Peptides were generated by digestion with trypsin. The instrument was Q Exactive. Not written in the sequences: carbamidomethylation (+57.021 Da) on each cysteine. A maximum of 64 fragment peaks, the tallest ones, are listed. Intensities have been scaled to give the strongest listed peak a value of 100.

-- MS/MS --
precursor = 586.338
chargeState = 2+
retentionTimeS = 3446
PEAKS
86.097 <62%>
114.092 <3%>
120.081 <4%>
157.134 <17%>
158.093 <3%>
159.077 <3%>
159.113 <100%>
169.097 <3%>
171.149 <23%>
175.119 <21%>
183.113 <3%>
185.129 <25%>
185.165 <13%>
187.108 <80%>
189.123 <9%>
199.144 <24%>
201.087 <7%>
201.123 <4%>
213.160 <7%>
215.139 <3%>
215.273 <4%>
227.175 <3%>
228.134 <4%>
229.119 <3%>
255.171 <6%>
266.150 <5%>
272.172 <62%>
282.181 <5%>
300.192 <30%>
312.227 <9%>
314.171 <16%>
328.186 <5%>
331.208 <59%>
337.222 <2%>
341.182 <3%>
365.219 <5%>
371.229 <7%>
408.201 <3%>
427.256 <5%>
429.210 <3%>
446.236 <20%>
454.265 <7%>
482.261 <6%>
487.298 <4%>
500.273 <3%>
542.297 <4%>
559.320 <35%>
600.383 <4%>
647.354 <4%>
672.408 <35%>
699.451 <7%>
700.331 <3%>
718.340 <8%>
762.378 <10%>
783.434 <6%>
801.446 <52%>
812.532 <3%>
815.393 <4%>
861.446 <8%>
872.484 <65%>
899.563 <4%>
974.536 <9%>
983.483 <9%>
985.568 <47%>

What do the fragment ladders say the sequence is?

From precursor m/z 586.338 and charge 2+, the neutral mass comes to 1170.661 Da.

For the y series, read from the C-terminus and start from water plus a proton (19.018):
y1 175.119: +156.101 = R
y 331.208: +156.089 = tentatively R, or G + V, order unknown
y 446.236: +115.028 = D
y 559.320: +113.084 = L/I
y 672.408: +113.088 = L/I
y 801.446: +129.038 = E
y 872.484: +71.038 = A
y 985.568: +113.084 = L/I
From the last y ion to the intact peptide (MH+): 186.10 = tentatively S + V, order unknown

Reading the b ions from the N-terminus, with a proton (1.007) as the start:
b2 187.108: +186.101 = tentatively S + V, order unknown
b3 300.192: +113.084 = L/I
b4 371.229: +71.037 = A
b5 500.273: +129.044 = E

These steps get as far as <186.101>LAELLD<156.089>R, leaving the gaps open. I and L are not distinguished.

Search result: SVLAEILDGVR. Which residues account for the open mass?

Gap 186.101 -> SV (186.100)
Gap 156.089 -> GV (156.090)
Whole peptide: calculated 1170.661 Da, measured 1170.661.

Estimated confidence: confident, 99%
Ion assignments: immonium L/I = 86.097; internal-LA-CO = 157.134; y1-NH3 = 158.093; a2 = 159.113; b2-H2O = 169.097; y1 = 175.119; internal-LA = 185.129; internal-VL-CO = 185.165; b2 = 187.108; internal-AE = 201.087; internal-LD-CO = 201.123; internal-VL = 213.160; internal-IL = 227.175; internal-LD = 229.119; b3-H2O = 282.181; b3 = 300.192; internal-LAE = 314.171; y3 = 331.208; b4 = 371.229; internal-LAEI = 427.256; y4-NH3 = 429.210; y4 = 446.236; b5-H2O = 482.261; b5 = 500.273; y5-NH3 = 542.297; y5 = 559.320; y6 = 672.408; y7-H2O = 783.434; y7 = 801.446; y8 = 872.484; y9 = 985.568
Probable co-eluting peptide: VVLVDIFDPR (2+), giving b2 = 199.144; y2 = 272.172; b3 = 312.227; y5 = 647.354; y6 = 762.378; y7 = 861.446; y8 = 974.536